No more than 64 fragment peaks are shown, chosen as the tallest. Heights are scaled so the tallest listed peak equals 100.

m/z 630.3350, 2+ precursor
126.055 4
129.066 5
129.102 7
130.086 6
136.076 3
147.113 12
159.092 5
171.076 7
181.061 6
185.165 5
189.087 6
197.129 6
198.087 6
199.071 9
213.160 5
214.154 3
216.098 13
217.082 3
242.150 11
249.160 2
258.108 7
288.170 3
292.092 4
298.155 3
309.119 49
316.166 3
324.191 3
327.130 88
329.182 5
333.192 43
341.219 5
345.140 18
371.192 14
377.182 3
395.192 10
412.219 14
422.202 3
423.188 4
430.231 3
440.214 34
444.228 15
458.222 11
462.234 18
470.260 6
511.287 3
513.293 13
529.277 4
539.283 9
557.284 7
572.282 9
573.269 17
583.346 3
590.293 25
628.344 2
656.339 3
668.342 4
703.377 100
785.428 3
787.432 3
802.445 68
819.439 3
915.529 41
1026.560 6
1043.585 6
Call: ESQLVLQEWK
Confidence in the match: high
Runners-up: none
Explained intensity: 80%
Bonds covered: 8 of 9
Protein: 5'-nucleotidase domain-containing protein 3 (NT5DC3, Q86UY8)
Taxon: Homo sapiens
Neutral mass: 1258.655 Da
Order not shown by the fragments: E1-S2
Ions assigned:
mz,ion
129.102,y1-H2O
130.086,y1-NH3
147.113,y1
159.092,imm W
185.165,internal LV-CO
189.087,a2
198.087,internal SQ-H2O
199.071,b2-H2O
213.160,internal LV
214.154,internal QL-CO
216.098,internal SQ
217.082,b2
242.150,internal QL
258.108,internal QE
316.166,y2-NH3
327.130,b3-H2O
329.182,internal SQL
333.192,y2
341.219,internal QLV
345.140,b3
371.192,internal LQE
430.231,a4
440.214,b4-H2O
444.228,y3-H2O
458.222,b4
462.234,y3
470.260,internal VLQE
513.293,y8-H2O++
539.283,b5-H2O
572.282,y4-H2O
573.269,y4-NH3
590.293,y4
703.377,y5
802.445,y6
915.529,y7
1026.560,y8-NH3
1043.585,y8

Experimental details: Sample: Homo sapiens. For these spectra the fragmentation method was HCD.